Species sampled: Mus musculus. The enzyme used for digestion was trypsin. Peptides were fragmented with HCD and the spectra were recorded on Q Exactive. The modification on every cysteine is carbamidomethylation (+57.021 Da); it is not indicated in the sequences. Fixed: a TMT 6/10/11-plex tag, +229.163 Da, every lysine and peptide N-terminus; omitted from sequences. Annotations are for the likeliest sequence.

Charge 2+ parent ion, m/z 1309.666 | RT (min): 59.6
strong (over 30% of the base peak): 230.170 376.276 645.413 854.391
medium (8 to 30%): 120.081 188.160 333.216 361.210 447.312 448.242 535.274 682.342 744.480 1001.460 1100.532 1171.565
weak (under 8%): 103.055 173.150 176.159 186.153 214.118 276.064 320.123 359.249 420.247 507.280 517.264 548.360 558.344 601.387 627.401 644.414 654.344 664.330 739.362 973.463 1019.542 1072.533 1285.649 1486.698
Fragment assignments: 120.081 = imm F | 230.170 = cleaved tag | 276.064 = int. CD | 320.123 = int. FGD | 333.216 = a1 | 359.249 = y1-NH3 | 361.210 = b1 | 376.276 = y1 | 420.247 = a2 | 447.312 = y2 | 448.242 = b2 | 507.280 = a3 | 517.264 = b3-H2O | 535.274 = b3 | 548.360 = y3 | 627.401 = y4-H2O | 645.413 = y4 | 654.344 = a4 | 664.330 = b4-H2O | 682.342 = b4 | 739.362 = b5 | 744.480 = y5 | 854.391 = b6 | 973.463 = a7 | 1001.460 = b7 | 1019.542 = y7 | 1072.533 = a8 | 1100.532 = b8 | 1171.565 = b9 | 1486.698 = b12
Candidates:
  MSSFGDFVALSDICDVPTAK (high, 99%)
Modified residues: only the fixed ones | Calculated mass: 2617.3174 Da | From protein: Bifunctional purine biosynthesis protein ATIC (Atic, Q9CWJ9) | Neutral mass: 2617.317 Da